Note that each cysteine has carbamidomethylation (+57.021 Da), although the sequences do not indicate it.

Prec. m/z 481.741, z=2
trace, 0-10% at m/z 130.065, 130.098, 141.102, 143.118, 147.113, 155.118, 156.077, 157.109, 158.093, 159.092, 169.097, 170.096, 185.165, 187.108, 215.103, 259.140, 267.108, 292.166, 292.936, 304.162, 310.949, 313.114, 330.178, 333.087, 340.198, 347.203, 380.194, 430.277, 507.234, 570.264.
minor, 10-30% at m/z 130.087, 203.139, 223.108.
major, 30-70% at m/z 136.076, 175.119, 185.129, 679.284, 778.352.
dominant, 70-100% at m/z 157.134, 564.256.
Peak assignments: 175.119 y1 +R, 347.203 y3 +AT, 507.234 y4 +C, 564.256 y5 +G, 679.284 y6 +D, 778.352 y7 +V, 185.129 b2 +AL, 157.109 y1-H2O, 158.093 y1-NH3, 259.140 y2-NH3, 330.178 y3-NH3, 157.134 a2, 187.108 int(VD-CO), 215.103 int(VD), 333.087 int(DGC)
Putative peptide: ALVDGCATR
Match confidence: 0.99
PTMs: only the fixed ones | Formula: C38H67N13O14S | Theoretical neutral mass: 961.4651 Da | Order taken from the database: A1-L2, A7-T8

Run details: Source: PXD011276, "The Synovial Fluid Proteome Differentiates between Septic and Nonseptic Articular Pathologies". In terms of species, the sample is from Equus caballus. Sample details: material: synovial fluid; health: healthy; collection: post mortem, abattoir; extract: ProteoMiner low-abundance protein enrichment, on-bead tryptic digest. The peptides result from digestion with trypsin. Acquisition instrument: Q Exactive.